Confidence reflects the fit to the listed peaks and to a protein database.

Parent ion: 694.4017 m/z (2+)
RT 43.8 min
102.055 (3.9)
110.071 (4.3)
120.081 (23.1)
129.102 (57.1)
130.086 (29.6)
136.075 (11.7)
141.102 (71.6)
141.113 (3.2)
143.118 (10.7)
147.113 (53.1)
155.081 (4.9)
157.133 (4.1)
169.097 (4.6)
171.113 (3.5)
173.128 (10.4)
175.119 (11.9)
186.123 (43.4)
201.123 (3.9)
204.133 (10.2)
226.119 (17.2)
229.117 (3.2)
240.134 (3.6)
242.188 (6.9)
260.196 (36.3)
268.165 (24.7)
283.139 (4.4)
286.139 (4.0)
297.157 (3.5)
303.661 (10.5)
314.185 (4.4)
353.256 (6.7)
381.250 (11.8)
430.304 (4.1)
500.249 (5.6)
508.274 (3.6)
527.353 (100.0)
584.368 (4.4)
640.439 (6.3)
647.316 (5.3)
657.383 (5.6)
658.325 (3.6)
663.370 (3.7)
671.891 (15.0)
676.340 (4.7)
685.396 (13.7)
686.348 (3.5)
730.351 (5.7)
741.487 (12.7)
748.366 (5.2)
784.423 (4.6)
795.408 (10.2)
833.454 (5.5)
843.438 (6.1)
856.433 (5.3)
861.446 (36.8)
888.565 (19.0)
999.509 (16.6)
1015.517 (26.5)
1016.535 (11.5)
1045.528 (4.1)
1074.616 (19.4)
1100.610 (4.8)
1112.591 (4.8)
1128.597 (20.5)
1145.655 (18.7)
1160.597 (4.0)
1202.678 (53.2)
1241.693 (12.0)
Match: K[Carbamidomethyl]GAGEFTLPGLLK - 0.60; alternatively [Carbamidomethyl]-KGAGEFTLPGLLK - 0.30
Positional isomers that this scan does not fully resolve.
Neutral mass: 1386.789 Da
Assignments, assuming the first: 102.055 imm E; 120.081 imm F; 129.102 y1-H2O; 130.086 y1-NH3; 143.118 GL-CO internal; 147.113 y1; 155.081 PG internal; 171.113 GL internal; 226.119 b2-NH3; 242.188 y2-H2O; 260.196 y2; 268.165 LPG internal; 297.157 b3-NH3; 314.185 b3; 381.250 LPGL internal; 430.304 y4; 500.249 b5; 508.274 b10++; 527.353 y5; 640.439 y6; 647.316 b6; 685.396 prec-H2O++; 730.351 b7-H2O; 741.487 y7; 748.366 b7; 833.454 a8; 843.438 b8-H2O; 861.446 b8; 888.565 y8; 1015.517 b10; 1074.616 y10; 1100.610 a11; 1128.597 b11; 1145.655 y11; 1202.678 y12; 1241.693 b12

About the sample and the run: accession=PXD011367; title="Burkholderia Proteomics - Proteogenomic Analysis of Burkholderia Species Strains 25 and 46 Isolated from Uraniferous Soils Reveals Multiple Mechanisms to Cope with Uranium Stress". Derived from Burkholderia sp. H5.7(2011). The sample: strain: SRS-46; genome: SAMN08567954; material: cells; treatment: uranyl nitrate; dose: 1000 µM uranium; time: 1 day; medium: 4 M medium with 0.04% yeast extract. The proteins were cleaved with trypsin. The data come from Q Exactive.